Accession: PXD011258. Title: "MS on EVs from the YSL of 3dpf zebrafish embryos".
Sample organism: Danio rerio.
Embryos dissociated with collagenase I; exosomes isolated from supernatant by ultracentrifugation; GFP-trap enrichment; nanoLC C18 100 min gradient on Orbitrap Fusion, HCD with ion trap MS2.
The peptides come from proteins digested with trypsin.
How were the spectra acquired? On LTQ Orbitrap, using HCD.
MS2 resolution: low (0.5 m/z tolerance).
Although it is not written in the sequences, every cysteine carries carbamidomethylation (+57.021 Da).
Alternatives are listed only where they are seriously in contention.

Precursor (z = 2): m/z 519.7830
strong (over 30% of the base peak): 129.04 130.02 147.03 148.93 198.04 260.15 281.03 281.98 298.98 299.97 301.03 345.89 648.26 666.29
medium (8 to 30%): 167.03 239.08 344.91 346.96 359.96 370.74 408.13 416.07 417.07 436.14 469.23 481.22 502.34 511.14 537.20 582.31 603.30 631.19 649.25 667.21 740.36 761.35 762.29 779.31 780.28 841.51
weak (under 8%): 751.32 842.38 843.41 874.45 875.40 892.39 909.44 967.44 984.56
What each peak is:
- 147.03: y1
- 260.15: y2
- 502.34: y4
- 603.30: y5
- 740.36: y6
- 370.74: y6++
- 841.51: y7
- 198.04: b2
- 298.98: b3
- 436.14: b4
- 537.20: b5
- 666.29: b6
- 779.31: b7
- 892.39: b8
- 129.04: y1-H2O
- 130.02: y1-NH3
- 469.23: y8-H2O++
- 281.03: b3-H2O
- 281.98: b3-NH3
- 648.26: b6-H2O
- 761.35: b7-H2O
- 762.29: b7-NH3
- 874.45: b8-H2O
- 875.40: b8-NH3
- 408.13: a4
- 751.32: a7
- 667.21: b6 isotope
- 780.28: b7 isotope
- 842.38: y7 isotope
ID: [+26.0157]-GNTHTEILK (90%)
Modified residues: an acetaldehyde adduct on the N-terminus
Calculated mass: 1037.5506 Da
Error: +0.9 ppm
Bond coverage: 7 of 8
Protein match: Alpha-1-antiproteinase (SERPINA1, P34955)
Position in protein: 92-100
Stretches of unproven order: G1-N2